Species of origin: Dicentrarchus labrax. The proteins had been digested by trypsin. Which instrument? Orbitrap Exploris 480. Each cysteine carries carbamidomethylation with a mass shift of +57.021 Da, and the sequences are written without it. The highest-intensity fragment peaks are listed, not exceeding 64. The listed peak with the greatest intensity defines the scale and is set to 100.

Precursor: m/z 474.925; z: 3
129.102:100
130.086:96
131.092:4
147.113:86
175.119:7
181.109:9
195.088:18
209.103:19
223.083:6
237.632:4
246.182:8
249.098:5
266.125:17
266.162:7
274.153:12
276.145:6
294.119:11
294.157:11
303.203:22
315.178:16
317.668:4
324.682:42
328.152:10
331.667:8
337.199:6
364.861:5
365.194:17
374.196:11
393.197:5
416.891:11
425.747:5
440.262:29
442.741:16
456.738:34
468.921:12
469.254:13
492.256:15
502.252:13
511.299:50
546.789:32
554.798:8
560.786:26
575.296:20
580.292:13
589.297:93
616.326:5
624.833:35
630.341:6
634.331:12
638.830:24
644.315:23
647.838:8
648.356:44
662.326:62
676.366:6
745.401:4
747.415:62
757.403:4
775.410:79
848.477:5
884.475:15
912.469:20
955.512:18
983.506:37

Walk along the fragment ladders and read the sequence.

The precursor at m/z 474.925 with charge 3+ has a neutral mass of 1421.753 Da.

y series, C-terminal residue first, counted from water plus a proton (19.018):
y1 147.113: +128.095 = K
y2 246.182: +99.069 = V
y3 303.203: +57.021 = G
y4 440.262: +137.059 = H
y5 511.299: +71.037 = A
y6 648.356: +137.057 = H
y8 848.477: +200.121 = a gap that may be L/I + S, or T + V (this step gives no order)
Intact peptide (MH+) less the final y ion: 574.28 = residues left unassigned

From the N-terminus, the b series, with one proton (1.007) as its origin:
b ion 315.178: +314.171 = a gap that may be K + W (this step gives no order)
b ion 575.296: +260.118 = a gap that may be L/I + M(+15.99), or P + Y (this step gives no order)
b ion 662.326: +87.030 = S
b ion 775.410: +113.084 = L/I
b ion 912.469: +137.059 = H
b ion 983.506: +71.037 = A

Together the steps give [gap 314.171][gap 260.118]SLHAHGVK, with each open stretch written as its mass. Any L could be I.

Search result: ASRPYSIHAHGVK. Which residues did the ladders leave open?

314.171 Da is ASR, whose residues add up to 314.170.
260.118 Da is PY, whose residues add up to 260.116.
Its calculated mass is 1421.753 Da, and the precursor gives 1421.753.

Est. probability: 0.99
Fragment matches: 147.113 y(1), 246.182 y(2), 303.203 y(3), 440.262 y(4), 511.299 y(5), 648.356 y(6), 324.682 y(6) 2+, 848.477 y(8), 554.798 y(10) 2+, 676.366 y(12) 2+, 315.178 b(3), 575.296 b(5), 662.326 b(6), 331.667 b(6) 2+, 775.410 b(7), 912.469 b(8), 456.738 b(8) 2+, 983.506 b(9), 492.256 b(9) 2+, 560.786 b(10) 2+, 589.297 b(11) 2+, 638.830 b(12) 2+, 129.102 y(1)-H2O, 130.086 y(1)-NH3, 644.315 b(6)-H2O, 757.403 b(7)-H2O, 580.292 b(11)-H2O 2+, 634.331 a(6), 747.415 a(7), 884.475 a(8), 955.512 a(9), 468.921 precursor-H2O 3+, 469.254 precursor-NH3 3+, 181.109 internal HA-CO, 195.088 internal HG, 209.103 internal HA, 266.125 internal AHG, 294.157 internal HGV, 365.194 internal AHGV